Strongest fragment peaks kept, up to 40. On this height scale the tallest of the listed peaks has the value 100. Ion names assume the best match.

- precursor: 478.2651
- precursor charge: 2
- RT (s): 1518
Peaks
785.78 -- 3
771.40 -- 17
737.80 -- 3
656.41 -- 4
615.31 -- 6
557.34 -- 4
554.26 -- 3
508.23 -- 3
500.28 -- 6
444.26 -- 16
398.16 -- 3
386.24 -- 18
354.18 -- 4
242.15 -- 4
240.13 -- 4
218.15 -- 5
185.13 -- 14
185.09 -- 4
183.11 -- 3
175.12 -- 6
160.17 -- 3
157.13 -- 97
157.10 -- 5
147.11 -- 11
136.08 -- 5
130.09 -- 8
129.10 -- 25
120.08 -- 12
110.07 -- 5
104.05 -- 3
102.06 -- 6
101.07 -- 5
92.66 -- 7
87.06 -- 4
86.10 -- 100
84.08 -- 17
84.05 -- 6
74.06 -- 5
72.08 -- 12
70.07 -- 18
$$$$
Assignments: 147.11 [y1], 218.15 [y2], 386.24 [y4], 500.28 [y5], 615.31 [y6], 771.40 [y8], 185.13 [b2], 242.15 [b3], 129.10 [y1-18], 130.09 [y1-17], 157.13 [a2], 157.10 [internal GV], 240.13 [internal PAA], 354.18 [internal NPAA], 398.16 [internal DNPA], 70.07 [immonium P], 72.08 [immonium V], 84.08 [immonium K-17], 86.10 [immonium L/I], 87.06 [immonium N]
Ranked matches:
  AIGVDNPAAK, 99%
Mods: none | Chemical formula: C41H70N12O14 | Monoisotopic mass: 954.5134 Da | Intensity explained: 78% | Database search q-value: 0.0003 | Protein match: T-complex protein 1 subunit beta (CCT2, A0A671W8P1) | Protein positions: 73-82 | Organism: Sparus aurata | Stretches of unproven order: A1-I2, P7-A8

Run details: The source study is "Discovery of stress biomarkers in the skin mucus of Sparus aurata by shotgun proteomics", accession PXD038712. The biological material was derived from Sparus aurata. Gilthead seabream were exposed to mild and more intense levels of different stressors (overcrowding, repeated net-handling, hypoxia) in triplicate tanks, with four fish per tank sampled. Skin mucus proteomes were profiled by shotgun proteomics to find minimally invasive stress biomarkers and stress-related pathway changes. The sample: material: skin mucus; treatment: hypoxia. The peptides come from proteins digested with trypsin. Instrument of acquisition: Q Exactive.